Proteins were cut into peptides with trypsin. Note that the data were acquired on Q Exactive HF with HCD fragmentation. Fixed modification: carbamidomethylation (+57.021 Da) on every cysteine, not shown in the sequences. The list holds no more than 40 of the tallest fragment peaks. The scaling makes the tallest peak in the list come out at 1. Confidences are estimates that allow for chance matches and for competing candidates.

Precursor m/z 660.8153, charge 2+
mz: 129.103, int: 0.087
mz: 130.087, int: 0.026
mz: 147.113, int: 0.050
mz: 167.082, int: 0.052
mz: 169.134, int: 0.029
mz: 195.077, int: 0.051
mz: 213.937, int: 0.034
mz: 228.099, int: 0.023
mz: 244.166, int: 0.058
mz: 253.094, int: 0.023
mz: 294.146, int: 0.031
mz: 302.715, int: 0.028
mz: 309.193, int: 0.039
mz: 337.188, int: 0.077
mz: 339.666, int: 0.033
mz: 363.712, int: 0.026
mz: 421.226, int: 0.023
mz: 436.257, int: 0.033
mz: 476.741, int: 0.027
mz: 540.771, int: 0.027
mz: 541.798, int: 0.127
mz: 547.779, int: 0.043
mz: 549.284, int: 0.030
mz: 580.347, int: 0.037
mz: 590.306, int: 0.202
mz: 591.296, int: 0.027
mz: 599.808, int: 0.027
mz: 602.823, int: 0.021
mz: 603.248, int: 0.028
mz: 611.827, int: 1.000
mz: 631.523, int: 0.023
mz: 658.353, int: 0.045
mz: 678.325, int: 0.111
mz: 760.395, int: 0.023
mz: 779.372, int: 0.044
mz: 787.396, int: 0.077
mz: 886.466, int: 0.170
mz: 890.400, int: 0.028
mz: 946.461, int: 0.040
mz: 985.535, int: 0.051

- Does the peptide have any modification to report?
  Yes, the following: phosphorylation on S2.

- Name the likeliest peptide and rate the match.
  AS[Phospho]PVVEERPEK
Match probability: 0.99

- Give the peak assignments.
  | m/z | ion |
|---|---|
| 129.103 | y1-H2O+ |
| 130.087 | y1-NH3+ |
| 147.113 | y1+ |
| 337.188 | b4-H3PO4+ |
| 436.257 | b5-H3PO4+ |
| 541.798 | y9++ |
| 611.827 | precursor-H3PO4++ |
| 658.353 | y5+ |
| 787.396 | y6+ |
| 886.466 | y7+ |
| 985.535 | y8+ |

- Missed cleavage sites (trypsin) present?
  Count: 0.

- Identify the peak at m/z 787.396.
  The ion y6+ gives the peak at m/z 787.396; it corresponds to the last 6 residues (EERPEK), charge 1+.

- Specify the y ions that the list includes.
  y1, y5, y6, y7, y8 and y9.